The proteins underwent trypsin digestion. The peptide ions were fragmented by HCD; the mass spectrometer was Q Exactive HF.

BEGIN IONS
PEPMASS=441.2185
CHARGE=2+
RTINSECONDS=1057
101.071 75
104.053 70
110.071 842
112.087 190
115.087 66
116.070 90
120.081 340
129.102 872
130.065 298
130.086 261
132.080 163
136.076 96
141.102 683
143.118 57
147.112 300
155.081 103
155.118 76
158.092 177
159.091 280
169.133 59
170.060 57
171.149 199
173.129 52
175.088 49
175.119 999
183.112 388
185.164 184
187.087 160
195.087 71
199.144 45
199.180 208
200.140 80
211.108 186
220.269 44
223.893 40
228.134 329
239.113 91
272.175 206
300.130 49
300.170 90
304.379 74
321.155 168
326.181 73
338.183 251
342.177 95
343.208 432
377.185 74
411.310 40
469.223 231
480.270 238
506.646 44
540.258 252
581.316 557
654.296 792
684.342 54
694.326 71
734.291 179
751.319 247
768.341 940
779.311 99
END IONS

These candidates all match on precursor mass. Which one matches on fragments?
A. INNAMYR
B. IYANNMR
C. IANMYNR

A (INNAMYR). Tally of matched b and y ions: 8 for A, 2 for B and 2 for C.

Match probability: 0.99
Identified fragments: 175.119: y1; 338.183: y2; 469.223: y3; 540.258: y4; 654.296: y5; 768.341: y6; 228.134: b2; 342.177: b3; 158.092: y1-NH3; 321.155: y2-NH3; 751.319: y6-NH3; 211.108: b2-NH3; 200.140: a2; 300.130: internal NNA; 104.053: Imm-M; 112.087: Imm-R-NH3; 136.076: Imm-Y